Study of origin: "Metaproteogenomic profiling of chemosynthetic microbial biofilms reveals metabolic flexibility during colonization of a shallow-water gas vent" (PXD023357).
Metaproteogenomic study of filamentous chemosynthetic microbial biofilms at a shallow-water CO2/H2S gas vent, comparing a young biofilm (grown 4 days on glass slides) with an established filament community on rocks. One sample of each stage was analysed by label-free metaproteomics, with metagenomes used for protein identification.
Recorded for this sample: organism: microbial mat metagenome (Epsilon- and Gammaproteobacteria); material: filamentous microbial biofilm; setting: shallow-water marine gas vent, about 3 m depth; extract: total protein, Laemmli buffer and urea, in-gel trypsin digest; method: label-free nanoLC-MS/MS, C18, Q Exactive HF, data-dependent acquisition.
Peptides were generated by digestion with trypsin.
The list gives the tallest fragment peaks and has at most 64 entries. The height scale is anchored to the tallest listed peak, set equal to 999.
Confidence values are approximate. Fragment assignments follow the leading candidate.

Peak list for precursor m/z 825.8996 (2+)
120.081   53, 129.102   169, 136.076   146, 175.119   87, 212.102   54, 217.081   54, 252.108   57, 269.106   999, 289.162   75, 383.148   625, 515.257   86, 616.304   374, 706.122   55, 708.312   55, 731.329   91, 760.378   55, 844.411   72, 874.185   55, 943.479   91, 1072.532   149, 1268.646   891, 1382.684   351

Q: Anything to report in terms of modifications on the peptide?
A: No, none.

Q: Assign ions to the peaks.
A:
175.119 → y1+ +R
289.162 → y2+ +N
515.257 → y4+ +PE
616.304 → y5+ +T
731.329 → y6+ +D
844.411 → y7+ +I
943.479 → y8+ +V
1072.532 → y9+ +E
1268.646 → y11+ +PV
1382.684 → y12+ +N
760.378 → y13++ +H
269.106 → b2+ +MH
383.148 → b3+ +N
708.312 → b6+ +PVE
212.102 → int NP
217.081 → int DT
252.108 → int HN

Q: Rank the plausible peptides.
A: MHNPVEVIDTPENR (0.99)

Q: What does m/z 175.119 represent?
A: The signal at m/z 175.119 corresponds to y1+, namely the last residue (R), charge 1+.

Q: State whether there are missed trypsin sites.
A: No.

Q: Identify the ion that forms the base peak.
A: It is b2+ at m/z 269.106: the first 2 residues (MH), charge 1+.

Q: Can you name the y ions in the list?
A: y1, y2, y4, y5, y6, y7, y8, y9, y11, y12 and y13.